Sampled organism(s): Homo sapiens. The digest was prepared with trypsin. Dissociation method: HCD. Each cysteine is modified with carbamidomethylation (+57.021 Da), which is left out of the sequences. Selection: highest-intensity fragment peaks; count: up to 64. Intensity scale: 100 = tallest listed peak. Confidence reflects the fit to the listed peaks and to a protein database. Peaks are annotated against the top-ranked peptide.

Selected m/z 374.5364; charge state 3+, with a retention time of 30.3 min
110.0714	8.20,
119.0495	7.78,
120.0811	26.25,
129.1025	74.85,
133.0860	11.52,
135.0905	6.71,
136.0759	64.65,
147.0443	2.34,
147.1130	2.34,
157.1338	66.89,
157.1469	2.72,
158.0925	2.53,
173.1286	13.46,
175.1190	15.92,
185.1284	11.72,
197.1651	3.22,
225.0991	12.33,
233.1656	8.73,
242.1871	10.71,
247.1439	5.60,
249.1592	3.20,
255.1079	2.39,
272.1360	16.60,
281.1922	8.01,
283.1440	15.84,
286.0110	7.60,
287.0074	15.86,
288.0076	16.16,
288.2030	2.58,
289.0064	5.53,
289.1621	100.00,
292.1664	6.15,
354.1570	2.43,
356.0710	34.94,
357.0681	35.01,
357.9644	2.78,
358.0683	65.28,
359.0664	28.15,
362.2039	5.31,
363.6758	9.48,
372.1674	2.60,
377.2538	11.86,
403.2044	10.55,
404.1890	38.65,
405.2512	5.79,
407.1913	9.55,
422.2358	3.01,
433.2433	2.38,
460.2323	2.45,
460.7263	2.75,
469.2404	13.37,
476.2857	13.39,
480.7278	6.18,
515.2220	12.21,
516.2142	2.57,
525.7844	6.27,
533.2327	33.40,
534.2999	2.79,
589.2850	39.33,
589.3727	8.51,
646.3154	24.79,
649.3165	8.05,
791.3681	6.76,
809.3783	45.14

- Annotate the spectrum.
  {"y1+ +R": 175.12, "y2+ +N": 289.16, "y3+ +D": 404.19, "y4+ +E": 533.23, "y5+ +L": 646.32, "y6+ +Y": 809.38, "y7++ +K": 469.24, "y8++ +L": 525.78, "b2+ +AL": 185.13, "b4+ +KY": 476.29, "b5+ +L": 589.37, "y1-NH3+": 158.09, "y2-NH3+": 272.14, "y4-H2O+": 515.22, "y6-H2O+": 791.37, "y7-H2O++": 460.23, "y7-NH3++": 460.73, "a2+": 157.13, "internal LK": 242.19, "internal KY": 292.17, "internal LKY": 405.25, "imm. Y": 136.08}

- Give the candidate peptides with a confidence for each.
  ALKYLEDNR - almost certain, 99%